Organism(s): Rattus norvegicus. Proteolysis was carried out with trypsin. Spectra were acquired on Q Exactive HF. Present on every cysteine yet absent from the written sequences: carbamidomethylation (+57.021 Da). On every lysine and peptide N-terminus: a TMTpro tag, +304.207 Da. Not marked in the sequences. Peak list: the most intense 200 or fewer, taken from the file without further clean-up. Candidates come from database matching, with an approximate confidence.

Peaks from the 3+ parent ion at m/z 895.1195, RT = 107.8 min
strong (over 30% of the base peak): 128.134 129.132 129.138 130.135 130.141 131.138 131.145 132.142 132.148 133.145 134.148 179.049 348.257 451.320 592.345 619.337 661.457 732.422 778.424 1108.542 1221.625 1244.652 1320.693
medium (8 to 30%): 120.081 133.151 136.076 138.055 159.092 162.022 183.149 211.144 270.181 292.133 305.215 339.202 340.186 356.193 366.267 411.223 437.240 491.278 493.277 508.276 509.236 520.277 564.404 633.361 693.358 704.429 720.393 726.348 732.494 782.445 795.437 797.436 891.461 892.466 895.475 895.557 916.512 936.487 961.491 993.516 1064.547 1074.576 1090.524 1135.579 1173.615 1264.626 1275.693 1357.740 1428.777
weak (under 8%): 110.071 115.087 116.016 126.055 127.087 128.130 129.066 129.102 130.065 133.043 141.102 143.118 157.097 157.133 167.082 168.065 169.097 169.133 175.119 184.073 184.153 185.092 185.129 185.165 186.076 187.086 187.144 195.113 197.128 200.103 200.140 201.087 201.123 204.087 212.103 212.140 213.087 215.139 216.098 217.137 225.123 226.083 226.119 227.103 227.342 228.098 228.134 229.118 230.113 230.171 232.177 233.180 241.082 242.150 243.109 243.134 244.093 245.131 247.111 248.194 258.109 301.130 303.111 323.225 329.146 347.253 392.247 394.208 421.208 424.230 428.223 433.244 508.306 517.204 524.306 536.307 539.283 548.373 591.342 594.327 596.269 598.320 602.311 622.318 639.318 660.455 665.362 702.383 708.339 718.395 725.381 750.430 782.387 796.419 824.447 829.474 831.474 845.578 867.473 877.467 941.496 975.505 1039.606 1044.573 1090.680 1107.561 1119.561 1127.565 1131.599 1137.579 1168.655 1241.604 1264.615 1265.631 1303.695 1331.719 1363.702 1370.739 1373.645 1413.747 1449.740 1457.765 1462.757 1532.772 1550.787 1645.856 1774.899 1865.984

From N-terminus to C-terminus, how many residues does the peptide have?
20 amino acid residues.

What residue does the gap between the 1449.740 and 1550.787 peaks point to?
The separation is 101.047, consistent with threonine (T) at residue mass 101.048.

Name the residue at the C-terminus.
The residue is cysteine (C).

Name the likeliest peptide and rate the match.
GMVWNTDLVETLELQNLMLC [0.99]

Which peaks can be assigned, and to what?
1108.542: b7, 592.345: b3, 179.049: y1, 131.138: tag reporter, 132.142: tag reporter, 129.138: tag reporter, 1221.625: b8, 128.134: tag reporter, 133.145: tag reporter, 130.141: tag reporter, 131.145: tag reporter, 132.148: tag reporter, 1320.693: b9, 778.424: b4, 130.135: tag reporter, 134.148: tag reporter, 129.132: tag reporter, 133.151: tag reporter, 292.133: y2, 1090.524: b7-H2O, 892.466: b5, 993.516: b6, 159.092: imm. W, 493.277: b2, 356.193: internal-LQN, 305.215: tag ion, 133.043: imm. C(cam), 975.505: b6-H2O, 1532.772: b11-H2O, 1449.740: b10, 517.204: internal-WNTD, 1550.787: b11, 750.430: a4, 1645.856: b12-H2O, 1774.899: b13-H2O, 128.130: tag reporter

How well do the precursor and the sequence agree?
We calculate m/z 895.1203, so the error is -0.9 ppm.